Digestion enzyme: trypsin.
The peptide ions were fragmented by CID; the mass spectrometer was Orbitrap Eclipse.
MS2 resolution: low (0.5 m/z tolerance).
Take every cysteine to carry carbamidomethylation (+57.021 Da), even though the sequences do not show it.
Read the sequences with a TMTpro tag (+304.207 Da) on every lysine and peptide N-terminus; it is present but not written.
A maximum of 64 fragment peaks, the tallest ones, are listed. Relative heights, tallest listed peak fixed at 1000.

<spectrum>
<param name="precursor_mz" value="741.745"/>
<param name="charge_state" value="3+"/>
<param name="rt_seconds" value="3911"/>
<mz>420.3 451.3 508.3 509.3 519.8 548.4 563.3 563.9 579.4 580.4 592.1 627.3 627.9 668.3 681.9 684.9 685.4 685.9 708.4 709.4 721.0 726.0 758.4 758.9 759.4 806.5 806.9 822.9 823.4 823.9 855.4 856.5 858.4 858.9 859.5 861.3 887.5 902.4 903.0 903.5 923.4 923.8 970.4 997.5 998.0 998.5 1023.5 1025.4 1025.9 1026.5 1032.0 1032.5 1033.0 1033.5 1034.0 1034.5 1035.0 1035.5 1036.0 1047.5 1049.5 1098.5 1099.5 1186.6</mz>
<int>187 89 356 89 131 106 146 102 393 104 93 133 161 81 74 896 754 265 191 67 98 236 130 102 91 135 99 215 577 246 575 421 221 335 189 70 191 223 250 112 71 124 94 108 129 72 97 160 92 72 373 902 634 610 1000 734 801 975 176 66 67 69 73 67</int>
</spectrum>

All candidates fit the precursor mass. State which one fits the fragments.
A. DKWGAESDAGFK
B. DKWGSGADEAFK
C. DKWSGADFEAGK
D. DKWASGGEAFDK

Answer: C
b and y ions that find a matching peak: 8 for A, 8 for B, 19 for C and 8 for D.

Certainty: 99%
Labelled peaks:
- 684.9: b7²⁺
- 823.4: b9²⁺
- 855.4: y5
- 579.4: y3
- 508.3: y2
- 858.9: b10²⁺
- 903.0: y11²⁺
- 887.5: b11²⁺
- 708.4: y4
- 420.3: b1
- 563.3: b4²⁺
- 627.3: b6²⁺
- 519.8: b3²⁺
- 758.4: b8²⁺
- 580.4: y3+i
- 970.4: y6
- 592.1: b5²⁺
- 451.3: y1
- 509.3: y2+i
- 1098.5: y8
- 709.4: y4+i